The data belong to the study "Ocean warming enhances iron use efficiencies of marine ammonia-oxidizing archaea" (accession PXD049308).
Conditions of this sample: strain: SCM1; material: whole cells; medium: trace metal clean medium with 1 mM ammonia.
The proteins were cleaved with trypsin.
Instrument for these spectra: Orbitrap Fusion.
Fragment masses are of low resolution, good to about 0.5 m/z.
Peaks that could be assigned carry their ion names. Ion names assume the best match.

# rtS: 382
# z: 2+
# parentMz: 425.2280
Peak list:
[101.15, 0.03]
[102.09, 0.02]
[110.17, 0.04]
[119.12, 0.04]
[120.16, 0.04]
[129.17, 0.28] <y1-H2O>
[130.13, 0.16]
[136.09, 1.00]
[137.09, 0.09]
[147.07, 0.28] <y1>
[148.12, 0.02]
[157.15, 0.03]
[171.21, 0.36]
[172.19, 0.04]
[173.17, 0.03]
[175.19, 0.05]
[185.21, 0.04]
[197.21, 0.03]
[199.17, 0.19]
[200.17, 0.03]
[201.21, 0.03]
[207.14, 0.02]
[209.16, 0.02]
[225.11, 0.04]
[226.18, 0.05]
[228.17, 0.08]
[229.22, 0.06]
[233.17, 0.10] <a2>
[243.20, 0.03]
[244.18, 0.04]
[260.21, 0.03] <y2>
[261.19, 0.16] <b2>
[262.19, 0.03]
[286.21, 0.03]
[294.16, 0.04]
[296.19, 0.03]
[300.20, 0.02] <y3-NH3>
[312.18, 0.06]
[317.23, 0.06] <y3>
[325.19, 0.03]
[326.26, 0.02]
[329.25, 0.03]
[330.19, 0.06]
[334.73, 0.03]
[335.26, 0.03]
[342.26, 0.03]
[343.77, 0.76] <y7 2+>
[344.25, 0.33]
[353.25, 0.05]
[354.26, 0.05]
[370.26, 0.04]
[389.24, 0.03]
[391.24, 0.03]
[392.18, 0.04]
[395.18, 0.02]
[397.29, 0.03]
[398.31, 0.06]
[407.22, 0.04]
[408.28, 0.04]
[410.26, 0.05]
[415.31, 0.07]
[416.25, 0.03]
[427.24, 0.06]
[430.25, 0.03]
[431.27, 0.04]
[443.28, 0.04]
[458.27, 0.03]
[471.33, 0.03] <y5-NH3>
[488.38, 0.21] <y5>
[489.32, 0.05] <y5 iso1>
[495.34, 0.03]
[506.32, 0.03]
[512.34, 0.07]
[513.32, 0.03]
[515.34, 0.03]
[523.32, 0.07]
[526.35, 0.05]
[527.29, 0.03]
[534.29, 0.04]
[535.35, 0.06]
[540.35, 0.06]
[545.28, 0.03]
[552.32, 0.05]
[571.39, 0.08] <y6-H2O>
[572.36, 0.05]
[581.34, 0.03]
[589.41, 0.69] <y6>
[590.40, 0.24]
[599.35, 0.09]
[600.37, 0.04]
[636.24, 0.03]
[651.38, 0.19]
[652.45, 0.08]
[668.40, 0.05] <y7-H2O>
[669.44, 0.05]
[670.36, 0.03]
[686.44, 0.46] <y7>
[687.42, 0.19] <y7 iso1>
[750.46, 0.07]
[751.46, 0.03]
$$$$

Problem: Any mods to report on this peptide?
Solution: No, nothing to report.

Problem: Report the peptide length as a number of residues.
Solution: Number of residues: 8.

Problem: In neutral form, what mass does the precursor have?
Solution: 848.441 Da, found by subtracting 1.00728 from the m/z and multiplying the difference by 2.

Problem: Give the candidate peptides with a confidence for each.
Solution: YPTGNGIK
Certainty: 99%

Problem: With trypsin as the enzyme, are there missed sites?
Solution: No.

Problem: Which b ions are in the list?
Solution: b2.

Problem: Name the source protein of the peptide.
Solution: Guanylate cyclase domain-containing protein (Nmar_1062, A9A4I0), residues 351 to 358.